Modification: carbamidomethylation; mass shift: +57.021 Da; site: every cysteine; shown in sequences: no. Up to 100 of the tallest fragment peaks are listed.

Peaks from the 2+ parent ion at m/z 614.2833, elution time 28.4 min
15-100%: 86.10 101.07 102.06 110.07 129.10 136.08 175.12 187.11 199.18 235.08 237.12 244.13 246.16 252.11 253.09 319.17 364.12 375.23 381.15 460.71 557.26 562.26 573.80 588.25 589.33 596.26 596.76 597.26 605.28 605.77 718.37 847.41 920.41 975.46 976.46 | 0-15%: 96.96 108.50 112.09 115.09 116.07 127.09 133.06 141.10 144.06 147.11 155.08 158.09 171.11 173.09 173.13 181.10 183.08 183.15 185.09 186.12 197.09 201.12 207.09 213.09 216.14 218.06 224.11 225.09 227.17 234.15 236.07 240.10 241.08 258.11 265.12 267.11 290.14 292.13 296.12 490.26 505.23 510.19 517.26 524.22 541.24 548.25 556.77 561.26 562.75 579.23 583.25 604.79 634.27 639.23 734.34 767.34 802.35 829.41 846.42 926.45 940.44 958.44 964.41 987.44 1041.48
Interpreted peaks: 175.12 -> y1 +R; 375.23 -> y3 +SL; 490.26 -> y4 +N[Deamidated]; 589.33 -> y5 +V; 718.37 -> y6 +E; 847.41 -> y7 +E; 976.46 -> y8 +E; 557.26 -> y9^2+ +H; 252.11 -> b2 +NH; 381.15 -> b3 +E; 510.19 -> b4 +E; 639.23 -> b5 +E; 158.09 -> y1-17; 829.41 -> y7-18; 958.44 -> y8-18; 548.25 -> y9-18^2+; 235.08 -> b2-17; 364.12 -> b3-17; 224.11 -> a2; 605.77 -> p-17^2+; 173.13 -> internal-SL-28; 201.12 -> internal-SL; 267.11 -> internal-HE; 86.10 -> imm. L/I; 102.06 -> imm. E; 110.07 -> imm. H; 112.09 -> imm. R-17
Putative peptide: NHEEEVN[Deamidated]SLR
Posterior probability: 0.99
Next best: none
Mods: deamidation on N7; Matched intensity: 48%; Bond coverage: 8 of 9; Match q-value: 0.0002; Protein match: Keratin, type I cuticular Ha5 (KRT35, Q92764); Observed mass: 1226.552 Da; Order not shown by the fragments: S8-L9

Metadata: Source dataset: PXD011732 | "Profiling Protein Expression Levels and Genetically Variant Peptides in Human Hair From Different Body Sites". Sample origin: Homo sapiens. Digest: trypsin. Which instrument and fragmentation? Q Exactive and HCD.